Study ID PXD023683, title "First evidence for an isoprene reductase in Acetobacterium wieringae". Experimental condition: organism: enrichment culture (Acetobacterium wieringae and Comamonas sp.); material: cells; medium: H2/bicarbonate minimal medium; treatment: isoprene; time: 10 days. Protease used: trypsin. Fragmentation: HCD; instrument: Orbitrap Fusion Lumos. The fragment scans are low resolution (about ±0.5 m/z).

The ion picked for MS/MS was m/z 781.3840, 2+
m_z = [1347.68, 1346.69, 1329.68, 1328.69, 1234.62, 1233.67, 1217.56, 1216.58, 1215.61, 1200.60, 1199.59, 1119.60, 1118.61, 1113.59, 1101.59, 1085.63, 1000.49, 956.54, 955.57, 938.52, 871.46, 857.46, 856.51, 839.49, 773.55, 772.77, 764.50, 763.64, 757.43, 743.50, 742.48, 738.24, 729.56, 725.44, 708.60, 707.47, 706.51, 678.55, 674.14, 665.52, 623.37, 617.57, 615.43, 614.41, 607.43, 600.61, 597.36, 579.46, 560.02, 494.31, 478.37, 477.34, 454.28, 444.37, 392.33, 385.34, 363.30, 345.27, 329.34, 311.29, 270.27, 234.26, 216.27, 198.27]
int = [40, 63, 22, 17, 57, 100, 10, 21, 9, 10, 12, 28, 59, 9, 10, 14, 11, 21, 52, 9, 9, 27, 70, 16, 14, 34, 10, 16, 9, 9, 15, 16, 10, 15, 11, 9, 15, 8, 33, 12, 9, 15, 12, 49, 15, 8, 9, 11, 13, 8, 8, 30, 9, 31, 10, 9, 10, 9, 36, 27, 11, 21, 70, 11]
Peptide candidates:
1. SKIDYVNQHNESK, probability 0.99
Modified residues: none
Calculated monoisotopic mass: 1560.7532 Da
Matched intensity: 85%
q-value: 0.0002
Precursor neutral mass: 1560.753 Da
Residues whose order the peaks leave open: none
Annotated peaks:
ion	m/z
b2-H2O	198.27
b2	216.27
y2	234.26
b3-H2O	311.29
b3	329.34
y3-H2O	345.27
y3	363.30
b4	444.37
y4	477.34
y9^2	560.02
a5	579.46
y5-NH3	597.36
b5	607.43
y5	614.41
y5 M+1	615.43
y10^2	617.57
y11^2	674.14
b6	706.51
b6 M+1	707.47
b12^2	708.60
y6-NH3	725.44
y12^2	738.24
y6	742.48
y6 M+1	743.50
p-H2O^2	772.77
y7-NH3	839.49
y7	856.51
y7 M+1	857.46
y8-NH3	938.52
y8	955.57
y8 M+1	956.54
b9	1085.63
y9-NH3	1101.59
y9	1118.61
y9 M+1	1119.60
b10	1199.59
b10 M+1	1200.60
y10-H2O	1215.61
y10	1233.67
y10 M+1	1234.62
b11	1328.69
y11-NH3	1329.68
y11	1346.69
y11 M+1	1347.68